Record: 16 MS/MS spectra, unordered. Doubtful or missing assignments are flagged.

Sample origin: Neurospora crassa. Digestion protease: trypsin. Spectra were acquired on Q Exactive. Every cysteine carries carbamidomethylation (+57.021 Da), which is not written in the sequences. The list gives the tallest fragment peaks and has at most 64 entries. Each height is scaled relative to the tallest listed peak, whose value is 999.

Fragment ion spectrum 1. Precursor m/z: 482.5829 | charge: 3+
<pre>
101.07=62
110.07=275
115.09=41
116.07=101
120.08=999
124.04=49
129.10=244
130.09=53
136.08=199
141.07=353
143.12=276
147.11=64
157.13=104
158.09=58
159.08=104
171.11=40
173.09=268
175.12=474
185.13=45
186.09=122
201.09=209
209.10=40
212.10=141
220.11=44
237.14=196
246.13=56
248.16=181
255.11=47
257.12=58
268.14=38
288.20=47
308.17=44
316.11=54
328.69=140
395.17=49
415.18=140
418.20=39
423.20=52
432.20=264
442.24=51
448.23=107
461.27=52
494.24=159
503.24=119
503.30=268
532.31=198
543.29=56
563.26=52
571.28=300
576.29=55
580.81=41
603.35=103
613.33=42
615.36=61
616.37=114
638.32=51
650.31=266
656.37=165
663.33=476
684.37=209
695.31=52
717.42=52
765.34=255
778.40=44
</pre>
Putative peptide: VHADASNFAANVTK picked at isotope +1 (confident)
Measured neutral mass: 1444.727 Da (M+1 peak)
Peak annotations:
mz,ion
147.11,y1
248.16,y2
461.27,y4
532.31,y5
603.35,y6
237.14,b2
308.17,b3
423.20,b4
212.10,b4(2+)
494.24,b5
695.31,b7
129.10,y1-18
130.09,y1-17
116.07,y2-17(2+)
563.26,b6-18
257.12,int(AAN)
395.17,int(HADA)
110.07,imm. H
120.08,imm. F

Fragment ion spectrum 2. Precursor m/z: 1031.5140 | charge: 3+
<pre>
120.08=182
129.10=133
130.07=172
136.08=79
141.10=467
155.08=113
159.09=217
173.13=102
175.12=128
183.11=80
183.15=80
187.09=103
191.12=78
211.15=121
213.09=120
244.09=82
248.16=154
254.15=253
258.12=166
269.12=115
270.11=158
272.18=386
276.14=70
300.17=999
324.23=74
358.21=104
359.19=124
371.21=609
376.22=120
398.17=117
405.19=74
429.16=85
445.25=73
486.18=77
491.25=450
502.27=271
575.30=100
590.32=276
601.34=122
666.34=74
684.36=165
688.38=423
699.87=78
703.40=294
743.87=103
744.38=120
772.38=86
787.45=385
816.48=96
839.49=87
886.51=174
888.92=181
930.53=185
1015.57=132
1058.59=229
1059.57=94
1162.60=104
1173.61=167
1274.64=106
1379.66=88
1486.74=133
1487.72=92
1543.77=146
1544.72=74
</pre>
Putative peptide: FSPLLGTSDPSVIPGNEGCFEVVSVGNGVR picked at isotope +2 (probable)
Measured neutral mass: 3091.520 Da (M+2 peak)
Peak annotations:
mz,ion
175.12,y1
502.27,y5
601.34,y6
688.38,y7
787.45,y8
886.51,y9
1015.57,y10
1162.60,y11
1379.66,y13
888.92,y17(2+)
445.25,b4
269.12,int(PGN)
324.23,int(PLL)
359.19,int(LGTS)
398.17,int(PGNE)
120.08,imm. F

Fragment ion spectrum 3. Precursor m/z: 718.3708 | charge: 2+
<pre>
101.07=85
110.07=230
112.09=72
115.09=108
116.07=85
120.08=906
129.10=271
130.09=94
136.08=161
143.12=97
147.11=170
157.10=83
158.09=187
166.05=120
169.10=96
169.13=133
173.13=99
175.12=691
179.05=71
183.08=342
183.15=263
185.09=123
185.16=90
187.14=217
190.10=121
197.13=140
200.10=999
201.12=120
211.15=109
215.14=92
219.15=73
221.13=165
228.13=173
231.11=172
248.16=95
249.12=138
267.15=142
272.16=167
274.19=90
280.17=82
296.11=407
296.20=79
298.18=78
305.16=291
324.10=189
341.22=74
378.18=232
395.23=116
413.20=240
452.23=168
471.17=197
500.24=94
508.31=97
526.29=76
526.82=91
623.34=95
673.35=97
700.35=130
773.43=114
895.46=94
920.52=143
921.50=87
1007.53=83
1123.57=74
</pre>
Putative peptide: AQIDSPTVDIFTK picked at isotope +1 (probable)
Measured neutral mass: 1434.727 Da (M+1 peak)
Peak annotations:
mz,ion
147.11,y1
248.16,y2
395.23,y3
508.31,y4
623.34,y5
920.52,y8
1007.53,y9
200.10,b2
129.10,y1-18
130.09,y1-17
673.35,y12-18(2+)
183.08,b2-17
280.17,int(PTV-18)
298.18,int(PTV)
413.20,int(IDSP)
526.29,int(PTVDI)
101.07,imm. Q
120.08,imm. F

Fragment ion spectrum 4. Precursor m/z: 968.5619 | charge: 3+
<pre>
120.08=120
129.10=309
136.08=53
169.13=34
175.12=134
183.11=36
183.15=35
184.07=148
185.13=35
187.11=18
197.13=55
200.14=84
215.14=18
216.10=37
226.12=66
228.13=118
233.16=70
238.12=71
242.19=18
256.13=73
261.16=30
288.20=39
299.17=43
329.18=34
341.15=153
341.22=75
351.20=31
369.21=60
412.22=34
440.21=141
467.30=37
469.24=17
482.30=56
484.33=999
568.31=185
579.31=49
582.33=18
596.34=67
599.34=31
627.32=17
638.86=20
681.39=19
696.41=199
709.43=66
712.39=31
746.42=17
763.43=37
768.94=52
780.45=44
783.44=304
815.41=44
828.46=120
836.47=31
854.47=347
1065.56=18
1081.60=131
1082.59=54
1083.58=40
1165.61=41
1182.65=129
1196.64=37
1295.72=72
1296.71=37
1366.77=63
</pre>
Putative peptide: FIKPQDVPGTLLNLALTNLASPDPVLR picked at isotope +1 (probable)
Measured neutral mass: 2902.664 Da (M+1 peak)
Peak annotations:
mz,ion
175.12,y1
288.20,y2
484.33,y4
696.41,y6
783.44,y7
854.47,y8
1081.60,y10
1182.65,y11
1295.72,y12
1366.77,y13
261.16,b2
828.46,b7
1083.58,b10
768.94,b14(2+)
467.30,y4-17
582.33,y5-17
836.47,y8-18
1165.61,y11-17
299.17,b5-17(2+)
1065.56,b10-18
233.16,a2
169.13,int(VP-28)
185.13,int(LA)
197.13,int(VP)
200.14,int(LN-28)
215.14,int(TL)
216.10,int(TN)
226.12,int(PQ)
228.13,int(LN)
238.12,int(PGT-18)
242.19,int(IK)
256.13,int(PGT)
329.18,int(LTN)
341.15,int(PQD)
341.22,int(LLN)
369.21,int(PGTL)
440.21,int(PQDV)
469.24,int(KPQD)
482.30,int(PGTLL)
596.34,int(PGTLLN)
120.08,imm. F

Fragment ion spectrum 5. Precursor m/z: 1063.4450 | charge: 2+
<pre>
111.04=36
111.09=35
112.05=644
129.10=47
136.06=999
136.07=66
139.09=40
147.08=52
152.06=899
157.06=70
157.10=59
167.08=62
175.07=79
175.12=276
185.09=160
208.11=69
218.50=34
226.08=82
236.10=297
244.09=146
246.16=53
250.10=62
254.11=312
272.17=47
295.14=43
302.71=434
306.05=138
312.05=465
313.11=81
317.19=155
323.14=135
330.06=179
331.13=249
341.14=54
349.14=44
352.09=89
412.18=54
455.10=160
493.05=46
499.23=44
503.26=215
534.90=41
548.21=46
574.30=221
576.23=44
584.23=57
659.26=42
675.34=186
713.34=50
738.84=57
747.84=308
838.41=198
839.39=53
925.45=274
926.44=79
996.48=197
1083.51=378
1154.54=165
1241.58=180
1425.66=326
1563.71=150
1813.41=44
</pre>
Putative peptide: SSSSPSS[Phospho]PSSASASYTAGEAAR picked at isotope +1 (probable)
Measured neutral mass: 2124.875 Da (M+1 peak)
Peak annotations:
mz,ion
175.12,y1
246.16,y2
317.19,y3
503.26,y5
574.30,y6
675.34,y7
838.41,y8
925.45,y9
996.48,y10
1083.51,y11
1154.54,y12
1241.58,y13
1425.66,y15
713.34,y15(2+)
175.07,b2
349.14,b4
747.84,y16-98(2+)
157.06,b2-18
244.09,b3-18
331.13,b4-18
147.08,a2
352.09,int(PSS[Phospho])
136.07,imm. Y

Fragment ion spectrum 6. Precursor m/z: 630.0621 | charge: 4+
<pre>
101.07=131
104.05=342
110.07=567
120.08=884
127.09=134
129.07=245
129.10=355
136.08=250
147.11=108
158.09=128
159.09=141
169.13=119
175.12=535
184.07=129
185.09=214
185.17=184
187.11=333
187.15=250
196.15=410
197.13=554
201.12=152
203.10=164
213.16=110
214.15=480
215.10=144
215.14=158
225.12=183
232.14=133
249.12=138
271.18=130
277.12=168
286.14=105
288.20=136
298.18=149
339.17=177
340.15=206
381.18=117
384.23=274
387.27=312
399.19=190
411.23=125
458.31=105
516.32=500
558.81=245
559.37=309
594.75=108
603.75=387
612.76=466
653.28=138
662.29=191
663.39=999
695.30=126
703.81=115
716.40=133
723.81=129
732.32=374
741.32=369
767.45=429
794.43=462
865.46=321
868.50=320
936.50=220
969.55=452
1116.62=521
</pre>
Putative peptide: EGDHFSQHATNVTGVAAMFEVLR picked at isotope +1 (probable)
Measured neutral mass: 2516.219 Da (M+1 peak)
Peak annotations:
mz,ion
175.12,y1
288.20,y2
387.27,y3
516.32,y4
663.39,y5
794.43,y6
865.46,y7
936.50,y8
612.76,b11(2+)
662.29,b12(2+)
741.32,b14(2+)
158.09,y1-17
271.18,y2-17
603.75,b11-18(2+)
653.28,b12-18(2+)
703.81,b13-18(2+)
732.32,b14-18(2+)
185.17,int(VL-28)
201.12,int(VT)
213.16,int(VL)
249.12,int(FE-28)
277.12,int(FE)
101.07,imm. Q
104.05,imm. M
110.07,imm. H
120.08,imm. F

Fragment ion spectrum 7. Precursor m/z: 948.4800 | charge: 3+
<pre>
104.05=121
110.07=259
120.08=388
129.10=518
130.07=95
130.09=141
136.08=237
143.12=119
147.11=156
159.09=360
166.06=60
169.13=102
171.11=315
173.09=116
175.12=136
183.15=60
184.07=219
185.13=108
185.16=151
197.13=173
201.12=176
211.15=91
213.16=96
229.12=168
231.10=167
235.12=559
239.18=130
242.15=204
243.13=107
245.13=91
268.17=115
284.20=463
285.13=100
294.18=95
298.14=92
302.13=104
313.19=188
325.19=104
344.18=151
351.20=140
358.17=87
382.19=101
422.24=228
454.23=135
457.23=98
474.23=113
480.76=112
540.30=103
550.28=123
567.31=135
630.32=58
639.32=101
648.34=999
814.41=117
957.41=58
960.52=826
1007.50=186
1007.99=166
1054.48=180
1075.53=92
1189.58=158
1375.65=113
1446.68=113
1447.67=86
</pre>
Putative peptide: LGLATELMPHFSVAWNDPSKPEAGFK picked at isotope +1 (confident)
Measured neutral mass: 2842.418 Da (M+1 peak)
Peak annotations:
mz,ion
147.11,y1
294.18,y2
351.20,y3
422.24,y4
648.34,y6
960.52,y9
480.76,y9(2+)
1075.53,y10
1189.58,y11
1375.65,y12
1446.68,y13
1007.50,y18(2+)
171.11,b2
284.20,b3
129.10,y1-18
130.09,y1-17
630.32,y6-18
567.31,b6-18
143.12,a2
173.09,int(AT)
185.13,int(LA)
231.10,int(TE)
235.12,int(PH)
242.15,int(GLA)
243.13,int(EL)
245.13,int(LM)
285.13,int(HF)
298.14,int(PEA)
302.13,int(ATE)
313.19,int(PSK)
344.18,int(TEL)
382.19,int(PHF)
639.32,int(PHFSVA)
104.05,imm. M
110.07,imm. H
120.08,imm. F
159.09,imm. W

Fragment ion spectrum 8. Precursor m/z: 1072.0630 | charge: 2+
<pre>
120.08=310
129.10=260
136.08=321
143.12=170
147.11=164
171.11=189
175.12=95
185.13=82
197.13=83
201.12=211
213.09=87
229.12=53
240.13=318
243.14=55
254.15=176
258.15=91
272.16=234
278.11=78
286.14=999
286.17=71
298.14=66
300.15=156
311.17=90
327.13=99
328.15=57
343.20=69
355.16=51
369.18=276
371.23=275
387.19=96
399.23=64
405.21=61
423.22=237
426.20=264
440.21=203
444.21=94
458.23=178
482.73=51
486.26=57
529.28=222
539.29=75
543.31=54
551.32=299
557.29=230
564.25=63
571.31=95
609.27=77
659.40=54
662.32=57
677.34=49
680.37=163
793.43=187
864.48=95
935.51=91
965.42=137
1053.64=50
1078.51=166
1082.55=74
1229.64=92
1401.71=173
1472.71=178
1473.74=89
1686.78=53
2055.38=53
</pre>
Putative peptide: VADLSALAGDFFAAIEKFEK picked at isotope +1 (confident)
Measured neutral mass: 2142.111 Da (M+1 peak)
Peak annotations:
mz,ion
147.11,y1
423.22,y3
551.32,y4
680.37,y5
793.43,y6
864.48,y7
935.51,y8
1229.64,y10
1401.71,y12
1472.71,y13
171.11,b2
286.14,b3
399.23,b4
486.26,b5
557.29,b6
129.10,y1-18
405.21,y3-18
539.29,b6-18
143.12,a2
258.15,a3
185.13,int(AL)
201.12,int(LS)
229.12,int(DL)
243.14,int(IE)
300.15,int(ADL)
387.19,int(ADLS)
120.08,imm. F

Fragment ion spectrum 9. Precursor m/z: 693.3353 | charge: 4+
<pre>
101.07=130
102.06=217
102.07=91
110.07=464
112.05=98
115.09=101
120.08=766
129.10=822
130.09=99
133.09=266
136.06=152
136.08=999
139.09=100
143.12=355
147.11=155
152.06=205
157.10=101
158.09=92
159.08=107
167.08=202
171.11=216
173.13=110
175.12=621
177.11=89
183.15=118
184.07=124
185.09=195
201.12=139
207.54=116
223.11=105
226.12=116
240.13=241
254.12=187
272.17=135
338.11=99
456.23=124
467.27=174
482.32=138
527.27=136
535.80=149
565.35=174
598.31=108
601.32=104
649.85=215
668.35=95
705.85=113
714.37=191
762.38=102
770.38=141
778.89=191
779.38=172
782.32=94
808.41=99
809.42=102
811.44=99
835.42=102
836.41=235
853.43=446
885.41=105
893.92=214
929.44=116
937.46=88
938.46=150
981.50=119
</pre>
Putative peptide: NKSS[Phospho]VVSISTYLDDAKQPGTAAGSHR picked at isotope +1 (unlikely) / NKSSVVS[Phospho]ISTYLDDAKQPGTAAGSHR picked at isotope +1 (unlikely) / NKS[Phospho]SVVSISTYLDDAKQPGTAAGSHR picked at isotope +1 (unlikely) / NKSSVVSIS[Phospho]TYLDDAKQPGTAAGSHR picked at isotope +1 (unlikely)
Same sequence; the site is what is uncertain.
Measured neutral mass: 2769.312 Da (M+1 peak)
Peak annotations, assuming the first:
mz,ion
175.12,y1
456.23,y4
527.27,y5
598.31,y6
853.43,y9
981.50,y10
705.85,y14(2+)
762.38,y15(2+)
158.09,y1-17
835.42,y9-18
836.41,y9-17
929.44,y18-17(2+)
226.12,b2-17
101.07,imm. Q
110.07,imm. H
136.08,imm. Y

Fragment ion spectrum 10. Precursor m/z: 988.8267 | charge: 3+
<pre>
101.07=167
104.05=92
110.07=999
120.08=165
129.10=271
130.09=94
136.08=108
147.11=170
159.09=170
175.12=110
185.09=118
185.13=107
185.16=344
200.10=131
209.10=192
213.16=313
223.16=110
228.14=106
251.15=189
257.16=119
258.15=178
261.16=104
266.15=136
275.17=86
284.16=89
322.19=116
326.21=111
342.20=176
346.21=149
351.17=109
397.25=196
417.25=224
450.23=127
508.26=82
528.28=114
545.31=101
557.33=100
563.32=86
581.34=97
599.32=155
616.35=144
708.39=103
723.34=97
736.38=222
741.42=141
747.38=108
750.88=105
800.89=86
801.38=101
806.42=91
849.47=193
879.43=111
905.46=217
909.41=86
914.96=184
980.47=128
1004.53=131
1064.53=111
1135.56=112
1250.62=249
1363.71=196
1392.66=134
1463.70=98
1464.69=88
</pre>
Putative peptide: IVEWAHITNADIHAGEAMVSAMAQAAQK picked at isotope +1 (confident)
Measured neutral mass: 2963.458 Da (M+1 peak)
Peak annotations:
mz,ion
147.11,y1
275.17,y2
346.21,y3
417.25,y4
545.31,y5
616.35,y6
747.38,y7
905.46,y9
1004.53,y10
1135.56,y11
1392.66,y14
1463.70,y15
800.89,y16(2+)
213.16,b2
342.20,b3
528.28,b4
599.32,b5
736.38,b6
849.47,b7
1064.53,b9
1250.62,b11
1363.71,b12
750.88,b13(2+)
879.43,b16(2+)
914.96,b17(2+)
980.47,b18(2+)
129.10,y1-18
130.09,y1-17
257.16,y2-18
258.15,y2-17
801.38,y8-17
723.34,y15-18(2+)
185.16,a2
200.10,int(AQ)
209.10,int(AH)
223.16,int(HI-28)
251.15,int(HI)
322.19,int(AHI)
101.07,imm. Q
104.05,imm. M
110.07,imm. H
159.09,imm. W

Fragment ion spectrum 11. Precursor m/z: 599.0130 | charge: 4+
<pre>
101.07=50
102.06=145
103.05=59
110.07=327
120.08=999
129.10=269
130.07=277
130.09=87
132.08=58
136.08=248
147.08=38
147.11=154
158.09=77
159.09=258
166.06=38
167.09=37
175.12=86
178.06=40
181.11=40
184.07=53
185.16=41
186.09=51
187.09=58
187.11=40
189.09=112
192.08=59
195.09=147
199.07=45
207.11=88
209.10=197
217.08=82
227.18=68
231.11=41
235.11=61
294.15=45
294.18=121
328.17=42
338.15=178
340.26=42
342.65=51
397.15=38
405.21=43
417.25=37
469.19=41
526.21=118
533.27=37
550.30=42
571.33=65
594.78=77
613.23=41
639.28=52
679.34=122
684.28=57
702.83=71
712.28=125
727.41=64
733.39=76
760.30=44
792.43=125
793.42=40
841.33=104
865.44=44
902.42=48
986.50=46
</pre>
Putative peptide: AHEMGWEFSESDGHIEQQFK picked at isotope +1 (confident)
Measured neutral mass: 2392.023 Da (M+1 peak)
Peak annotations:
mz,ion
147.11,y1
294.18,y2
550.30,y4
679.34,y5
792.43,y6
986.50,y8
594.78,y10(2+)
702.83,y12(2+)
209.10,b2
338.15,b3
469.19,b4
526.21,b5
712.28,b6
841.33,b7
129.10,y1-18
130.09,y1-17
405.21,y3-17
533.27,y4-17
181.11,a2
167.09,int(GH-28)
189.09,int(SE-28)
195.09,int(GH)
199.07,int(SE-18)
207.11,int(FS-28)
217.08,int(SE)
235.11,int(FS)
397.15,int(SDGH)
101.07,imm. Q
102.06,imm. E
110.07,imm. H
120.08,imm. F
159.09,imm. W

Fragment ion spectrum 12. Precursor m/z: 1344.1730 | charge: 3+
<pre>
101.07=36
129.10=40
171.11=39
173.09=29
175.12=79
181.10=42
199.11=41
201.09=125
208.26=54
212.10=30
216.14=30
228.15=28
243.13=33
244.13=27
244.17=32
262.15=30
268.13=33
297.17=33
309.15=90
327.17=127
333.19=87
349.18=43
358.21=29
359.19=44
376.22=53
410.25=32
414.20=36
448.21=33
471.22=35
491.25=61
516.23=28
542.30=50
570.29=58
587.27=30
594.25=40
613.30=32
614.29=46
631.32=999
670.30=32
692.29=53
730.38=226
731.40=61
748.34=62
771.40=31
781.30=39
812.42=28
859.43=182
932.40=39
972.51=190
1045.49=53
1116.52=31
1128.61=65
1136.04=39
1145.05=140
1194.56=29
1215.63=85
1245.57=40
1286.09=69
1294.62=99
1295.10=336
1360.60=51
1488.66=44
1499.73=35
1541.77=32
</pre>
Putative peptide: ELQS[Phospho]GDEMDDDDES[Phospho]DDETDGEPTQSGVIEVPGGASSR picked at isotope +2 (possible) / ELQS[Phospho]GDEMDDDDESDDET[Phospho]DGEPTQSGVIEVPGGASSR picked at isotope +2 (unlikely) / ELQSGDEMDDDDES[Phospho]DDET[Phospho]DGEPTQSGVIEVPGGASSR picked at isotope +2 (unlikely)
Same sequence; the site is what is uncertain.
Measured neutral mass: 4029.497 Da (M+2 peak)
Peak annotations, assuming the first:
mz,ion
175.12,y1
262.15,y2
349.18,y3
631.32,y7
730.38,y8
859.43,y9
972.51,y10
1128.61,y12
1215.63,y13
771.40,y16(2+)
243.13,b2
613.30,y7-18
614.29,y7-17
171.11,int(PT-28)
181.10,int(PT-18)
199.11,int(PT)
212.10,int(PGG)
244.13,int(SGV)
309.15,int(PTQ-18)
327.17,int(PTQ)
414.20,int(PTQS)
570.29,int(PTQSGV)
101.07,imm. Q

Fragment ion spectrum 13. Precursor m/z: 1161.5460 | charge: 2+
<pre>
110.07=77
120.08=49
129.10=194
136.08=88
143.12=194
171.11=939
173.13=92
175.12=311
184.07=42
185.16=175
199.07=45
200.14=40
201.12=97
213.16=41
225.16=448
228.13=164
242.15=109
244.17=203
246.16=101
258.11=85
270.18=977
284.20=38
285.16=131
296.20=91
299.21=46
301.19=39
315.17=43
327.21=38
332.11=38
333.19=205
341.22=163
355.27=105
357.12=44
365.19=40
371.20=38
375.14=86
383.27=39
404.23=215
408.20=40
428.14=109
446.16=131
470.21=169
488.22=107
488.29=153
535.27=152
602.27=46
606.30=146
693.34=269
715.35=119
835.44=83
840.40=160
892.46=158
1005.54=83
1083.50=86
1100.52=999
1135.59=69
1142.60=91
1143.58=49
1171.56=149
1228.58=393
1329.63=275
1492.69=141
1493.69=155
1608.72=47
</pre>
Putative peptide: VAVIGGSEDYTGAPYFSAMASAR picked at isotope +2 (confident)
Measured neutral mass: 2321.077 Da (M+2 peak)
Peak annotations:
mz,ion
175.12,y1
246.16,y2
333.19,y3
404.23,y4
535.27,y5
606.30,y6
693.34,y7
840.40,y8
1100.52,y10
1171.56,y11
1228.58,y12
1329.63,y13
1492.69,y14
171.11,b2
270.18,b3
383.27,b4
1083.50,y10-17
143.12,a2
355.27,a4
185.16,int(VI-28)
213.16,int(VI)
228.13,int(IGG)
284.20,int(AVI)
332.11,int(SED)
341.22,int(AVIG)
408.20,int(PYF)
120.08,imm. F
136.08,imm. Y
1493.69,y14 iso1

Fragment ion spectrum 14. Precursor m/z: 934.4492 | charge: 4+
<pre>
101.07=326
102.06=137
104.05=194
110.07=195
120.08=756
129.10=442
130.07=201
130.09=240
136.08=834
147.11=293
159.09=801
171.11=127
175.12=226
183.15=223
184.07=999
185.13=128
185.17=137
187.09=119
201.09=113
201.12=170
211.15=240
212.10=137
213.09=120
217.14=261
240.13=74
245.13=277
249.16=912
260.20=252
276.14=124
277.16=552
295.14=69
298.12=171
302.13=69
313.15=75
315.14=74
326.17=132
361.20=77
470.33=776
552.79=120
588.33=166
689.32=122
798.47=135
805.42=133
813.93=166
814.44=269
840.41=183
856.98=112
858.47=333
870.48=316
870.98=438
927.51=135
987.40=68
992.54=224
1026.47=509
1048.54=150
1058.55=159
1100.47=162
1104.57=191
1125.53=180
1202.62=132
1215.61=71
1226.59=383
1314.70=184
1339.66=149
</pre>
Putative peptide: YIIAQQKGDDEDLATEAAEFWLTVGEHDNLWR picked at isotope +1 (likely) / YIIAQ[Deamidated]QKGDDEDLATEAAEFWLTVGEHDNLWR (unlikely) / YIIAQQ[Deamidated]KGDDEDLATEAAEFWLTVGEHDNLWR (unlikely)
The 1 Da shift has two readings: isotope or deamidation.
Measured neutral mass: 3733.768 Da (M+1 peak)
Peak annotations, assuming the first:
mz,ion
175.12,y1
361.20,y2
588.33,y4
840.41,y6
1026.47,y8
1125.53,y9
1226.59,y10
1339.66,y11
277.16,b2
249.16,a2
302.13,int(ATE)
101.07,imm. Q
102.06,imm. E
110.07,imm. H
120.08,imm. F
136.08,imm. Y
159.09,imm. W

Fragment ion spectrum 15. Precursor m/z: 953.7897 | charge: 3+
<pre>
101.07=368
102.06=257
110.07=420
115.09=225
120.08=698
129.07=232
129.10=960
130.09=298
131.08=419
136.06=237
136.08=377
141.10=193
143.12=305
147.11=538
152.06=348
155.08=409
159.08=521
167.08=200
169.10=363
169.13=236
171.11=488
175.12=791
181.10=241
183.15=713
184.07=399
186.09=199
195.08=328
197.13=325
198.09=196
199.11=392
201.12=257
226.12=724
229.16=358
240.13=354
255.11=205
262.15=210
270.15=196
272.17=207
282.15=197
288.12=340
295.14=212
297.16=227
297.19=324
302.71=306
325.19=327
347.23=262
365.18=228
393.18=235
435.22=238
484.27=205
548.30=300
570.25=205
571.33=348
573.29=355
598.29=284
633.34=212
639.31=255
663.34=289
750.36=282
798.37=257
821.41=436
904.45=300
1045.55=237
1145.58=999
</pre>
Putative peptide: KGT[Phospho]GGFGLGASGSALGGASVPGAVASDISGSGK picked at isotope +2 (unlikely) / KGTGGFGLGASGS[Phospho]ALGGASVPGAVASDISGSGK picked at isotope +2 (unlikely) / KGTGGFGLGAS[Phospho]GSALGGASVPGAVASDISGSGK picked at isotope +2 (unlikely) / KGTGGFGLGASGSALGGAS[Phospho]VPGAVASDISGSGK picked at isotope +2 (unlikely)
Same sequence; the site is what is uncertain.
Measured neutral mass: 2858.347 Da (M+2 peak)
Peak annotations, assuming the first:
mz,ion
147.11,y1
435.22,y5
548.30,y6
663.34,y7
750.36,y8
821.41,y9
1145.58,y13
573.29,y13(2+)
184.07,b3(2+)
129.10,y1-18
130.09,y1-17
169.10,b2-17
570.25,b13-18(2+)
798.37,b19-18(2+)
186.09,int(GGA)
226.12,int(PGA)
325.19,int(VPGA)
120.08,imm. F

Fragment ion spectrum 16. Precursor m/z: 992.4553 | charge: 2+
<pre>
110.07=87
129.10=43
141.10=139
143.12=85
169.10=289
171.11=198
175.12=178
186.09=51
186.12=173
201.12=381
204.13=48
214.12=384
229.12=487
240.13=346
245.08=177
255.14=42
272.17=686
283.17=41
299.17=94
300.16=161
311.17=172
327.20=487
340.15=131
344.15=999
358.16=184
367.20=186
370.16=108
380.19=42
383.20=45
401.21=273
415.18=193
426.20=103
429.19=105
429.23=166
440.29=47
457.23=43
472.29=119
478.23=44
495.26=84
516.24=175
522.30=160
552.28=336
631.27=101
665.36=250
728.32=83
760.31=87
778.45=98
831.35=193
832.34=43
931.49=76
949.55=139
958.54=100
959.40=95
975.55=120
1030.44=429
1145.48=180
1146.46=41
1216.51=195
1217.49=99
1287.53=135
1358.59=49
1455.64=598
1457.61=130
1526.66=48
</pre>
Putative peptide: VEDIAPAAADAQAEDDEPR picked at isotope +1 (confident)
Measured neutral mass: 1982.896 Da (M+1 peak)
Peak annotations:
mz,ion
175.12,y1
272.17,y2
401.21,y3
516.24,y4
631.27,y5
760.31,y6
831.35,y7
959.40,y8
1030.44,y9
1145.48,y10
1216.51,y11
1287.53,y12
1358.59,y13
1455.64,y14
728.32,y14(2+)
1526.66,y15
229.12,b2
344.15,b3
457.23,b4
255.14,y2-17
383.20,y3-18
201.12,a2
429.23,a4
141.10,int(AP-28)
169.10,int(AP)
214.12,int(AAA)
240.13,int(APA)
245.08,int(ED)
300.16,int(DIA)
311.17,int(APAA)
340.15,int(EDI-18)
358.16,int(EDI)
426.20,int(PAAAD)